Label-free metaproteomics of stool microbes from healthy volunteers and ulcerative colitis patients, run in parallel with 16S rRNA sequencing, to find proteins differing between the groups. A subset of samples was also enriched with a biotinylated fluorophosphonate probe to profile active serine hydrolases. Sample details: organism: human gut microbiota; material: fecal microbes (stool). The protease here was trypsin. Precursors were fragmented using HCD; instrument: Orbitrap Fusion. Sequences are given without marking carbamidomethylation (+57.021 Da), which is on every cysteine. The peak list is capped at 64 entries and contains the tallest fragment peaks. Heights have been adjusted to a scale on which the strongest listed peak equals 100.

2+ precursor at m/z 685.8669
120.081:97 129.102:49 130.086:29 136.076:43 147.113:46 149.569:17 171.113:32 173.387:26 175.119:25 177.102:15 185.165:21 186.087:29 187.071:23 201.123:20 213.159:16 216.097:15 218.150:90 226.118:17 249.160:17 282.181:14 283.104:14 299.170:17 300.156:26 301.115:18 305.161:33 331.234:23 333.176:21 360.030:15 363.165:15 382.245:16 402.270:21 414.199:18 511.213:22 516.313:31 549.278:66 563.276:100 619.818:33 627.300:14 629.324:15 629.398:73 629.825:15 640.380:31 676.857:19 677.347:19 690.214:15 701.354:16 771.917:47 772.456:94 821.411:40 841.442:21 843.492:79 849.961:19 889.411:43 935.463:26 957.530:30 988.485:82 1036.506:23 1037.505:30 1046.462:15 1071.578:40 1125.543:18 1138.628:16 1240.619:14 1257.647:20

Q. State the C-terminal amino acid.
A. Lysine (K).

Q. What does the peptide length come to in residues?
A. 13 amino acid residues.

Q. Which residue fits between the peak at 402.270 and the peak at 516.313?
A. They sit 114.043 apart, and that matches asparagine (N) (residue mass 114.043).

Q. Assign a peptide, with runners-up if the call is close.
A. LGENNAE(+14.02)LNALAK
Conf.: 90%
Other contenders: none close

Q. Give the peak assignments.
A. 129.102: y1-H2O+, 130.086: y1-NH3+, 147.113: y1+, 171.113: b2+, 201.123: y2-NH3+, 218.150: y2+, 283.104: int GEN-H2O, 299.170: int LNA, 300.156: b3+, 301.115: int GEN, 331.234: y3+, 402.270: y4+, 414.199: b4+, 511.213: b5-NH3+, 516.313: y5+, 629.324: y12++, 629.398: y6+, 629.825: y12++ isotope, 676.857: prec-H2O++, 677.347: prec-NH3++, 772.456: y7+, 843.492: y8+, 957.530: y9+, 1071.578: y10+, 1240.619: y12-NH3+, 1257.647: y12+

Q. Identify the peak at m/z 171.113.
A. The peak at m/z 171.113 comes from b2+, that is, the first 2 residues (LG), charge 1+.

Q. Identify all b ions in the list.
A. b2, b3 and b4.

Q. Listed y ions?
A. y1, y2, y3, y4, y5, y6, y7, y8, y9, y10 and y12.